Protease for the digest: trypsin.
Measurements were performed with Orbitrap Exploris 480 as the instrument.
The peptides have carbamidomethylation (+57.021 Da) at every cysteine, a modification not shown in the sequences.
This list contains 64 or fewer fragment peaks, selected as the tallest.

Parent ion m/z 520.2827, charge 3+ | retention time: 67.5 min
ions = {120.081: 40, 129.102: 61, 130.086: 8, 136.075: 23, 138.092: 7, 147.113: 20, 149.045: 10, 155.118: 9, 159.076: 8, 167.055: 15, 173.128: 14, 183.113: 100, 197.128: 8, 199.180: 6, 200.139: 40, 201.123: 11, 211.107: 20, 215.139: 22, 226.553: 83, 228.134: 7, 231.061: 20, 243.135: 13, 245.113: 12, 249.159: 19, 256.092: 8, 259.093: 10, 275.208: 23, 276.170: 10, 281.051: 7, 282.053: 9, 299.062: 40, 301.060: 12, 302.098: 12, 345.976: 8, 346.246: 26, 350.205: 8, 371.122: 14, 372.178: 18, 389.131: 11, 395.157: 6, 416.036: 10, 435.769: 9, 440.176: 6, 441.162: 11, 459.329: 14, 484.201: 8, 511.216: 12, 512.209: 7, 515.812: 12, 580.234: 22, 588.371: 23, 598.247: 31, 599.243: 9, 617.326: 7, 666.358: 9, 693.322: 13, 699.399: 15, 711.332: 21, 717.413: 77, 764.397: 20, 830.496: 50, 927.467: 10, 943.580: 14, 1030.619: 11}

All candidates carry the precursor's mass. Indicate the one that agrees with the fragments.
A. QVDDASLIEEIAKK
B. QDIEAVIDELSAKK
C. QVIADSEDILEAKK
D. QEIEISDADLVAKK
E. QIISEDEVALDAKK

QVDDASLIEEIAKK, listed as A.

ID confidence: confident, 99%
Peak identities: 147.113 y(1), 275.208 y(2), 346.246 y(3), 459.329 y(4), 588.371 y(5), 717.413 y(6), 830.496 y(7), 943.580 y(8), 1030.619 y(9), 515.812 y(9)++, 666.358 y(12)++, 228.134 b(2), 129.102 y(1)-H2O, 130.086 y(1)-NH3, 699.399 y(6)-H2O, 350.205 y(6)-H2O++, 211.107 b(2)-NH3, 440.176 b(4)-H2O, 441.162 b(4)-NH3, 511.216 b(5)-H2O, 598.247 b(6)-H2O, 711.332 b(7)-H2O, 200.139 a(2), 302.098 internal DDA, 372.178 internal IEE, 389.131 internal DDAS